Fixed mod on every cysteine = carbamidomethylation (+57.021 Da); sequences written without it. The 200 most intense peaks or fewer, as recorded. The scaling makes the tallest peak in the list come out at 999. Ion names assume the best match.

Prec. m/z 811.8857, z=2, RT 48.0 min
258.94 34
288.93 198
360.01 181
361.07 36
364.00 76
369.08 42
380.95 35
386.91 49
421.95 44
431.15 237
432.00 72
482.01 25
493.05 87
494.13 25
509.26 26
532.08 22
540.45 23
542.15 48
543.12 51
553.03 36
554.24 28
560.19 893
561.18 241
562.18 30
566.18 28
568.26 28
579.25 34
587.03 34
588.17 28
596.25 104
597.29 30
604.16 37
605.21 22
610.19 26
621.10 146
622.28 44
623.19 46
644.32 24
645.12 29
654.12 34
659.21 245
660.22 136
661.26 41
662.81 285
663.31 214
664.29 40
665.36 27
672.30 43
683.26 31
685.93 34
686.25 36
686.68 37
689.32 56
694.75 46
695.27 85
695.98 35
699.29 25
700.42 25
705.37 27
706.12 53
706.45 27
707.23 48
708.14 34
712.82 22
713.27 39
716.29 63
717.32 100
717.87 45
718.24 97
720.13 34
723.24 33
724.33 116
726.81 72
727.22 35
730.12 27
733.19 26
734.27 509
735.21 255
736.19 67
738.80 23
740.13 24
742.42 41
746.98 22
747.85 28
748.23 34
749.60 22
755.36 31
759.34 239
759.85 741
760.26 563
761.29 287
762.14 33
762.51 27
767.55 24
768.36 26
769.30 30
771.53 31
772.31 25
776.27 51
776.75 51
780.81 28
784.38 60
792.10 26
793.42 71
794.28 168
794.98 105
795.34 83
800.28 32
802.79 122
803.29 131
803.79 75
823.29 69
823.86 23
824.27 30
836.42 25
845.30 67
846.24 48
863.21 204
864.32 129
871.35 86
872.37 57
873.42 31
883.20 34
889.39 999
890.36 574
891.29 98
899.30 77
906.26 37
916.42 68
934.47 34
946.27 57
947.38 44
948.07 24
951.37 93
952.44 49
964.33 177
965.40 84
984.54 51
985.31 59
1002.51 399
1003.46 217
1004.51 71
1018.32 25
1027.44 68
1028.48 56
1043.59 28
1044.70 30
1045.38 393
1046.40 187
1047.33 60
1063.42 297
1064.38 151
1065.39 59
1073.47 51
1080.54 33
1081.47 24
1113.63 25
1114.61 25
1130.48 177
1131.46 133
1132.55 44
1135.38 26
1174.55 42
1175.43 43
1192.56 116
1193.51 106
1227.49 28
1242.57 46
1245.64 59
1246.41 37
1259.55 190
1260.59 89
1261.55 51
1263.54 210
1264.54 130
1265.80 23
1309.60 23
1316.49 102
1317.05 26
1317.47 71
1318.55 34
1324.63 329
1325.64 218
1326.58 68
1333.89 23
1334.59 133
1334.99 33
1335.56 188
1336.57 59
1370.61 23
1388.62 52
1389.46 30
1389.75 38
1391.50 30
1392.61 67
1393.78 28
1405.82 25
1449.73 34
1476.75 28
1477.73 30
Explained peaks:
y4	360.01
y5 +A	431.15
y6 +E	560.19
y7 +V	659.21
y8 +T	760.26
y9 +E	889.39
y10 +I	1002.51
y11 +Q	1130.48
y12 +E	1259.55
y13 +E	1388.62
b3 +AYE	364.00
b4 +E	493.05
b5 +Q	621.10
b6 +I	734.27
b7 +E	863.21
b8 +T	964.33
b9 +V	1063.42
b10 +E	1192.56
b11 +A	1263.54
b12 +A	1334.59
b13 +G	1391.50
y6-H2O	542.15
y9-H2O	871.35
y13-H2O	1370.61
b5-NH3	604.16
b6-H2O	716.29
b6-NH3	717.32
b7-H2O	845.30
b9-H2O	1045.38
b10-NH3	1175.43
b12-H2O	1316.49
prec-H2O++	802.79
y4 isotope	361.07
y5 isotope	432.00
b4 isotope	494.13
y6 isotope	561.18
b5 isotope	622.28
y7 isotope	660.22
b6 isotope	735.21
y8 isotope	761.29
b7 isotope	864.32
y9 isotope	890.36
b8 isotope	965.40
y10 isotope	1003.46
b9 isotope	1064.38
y11 isotope	1131.46
b10 isotope	1193.51
y12 isotope	1260.59
b11 isotope	1264.54
y13 isotope	1389.46
First choice: AYEEQIETVEAAGGR (0.99)
Molecular formula: C68H107N19O27
Monoisotopic mass: 1621.7584 Da
Matched intensity: 53%
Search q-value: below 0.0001
Neutral mass: 1621.757 Da
Residues whose order the peaks leave open: A1-Y2, G14-R15

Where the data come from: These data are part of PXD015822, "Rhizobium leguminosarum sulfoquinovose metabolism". Derived from Rhizobium cf. leguminosarum. Conditions of this sample: material: whole cell lysate; treatment: sulfoquinovose. Proteolytic enzyme: trypsin. The instrument was LTQ Orbitrap Elite, and the fragmentation method was CID. MS2 resolution: low (0.5 m/z tolerance).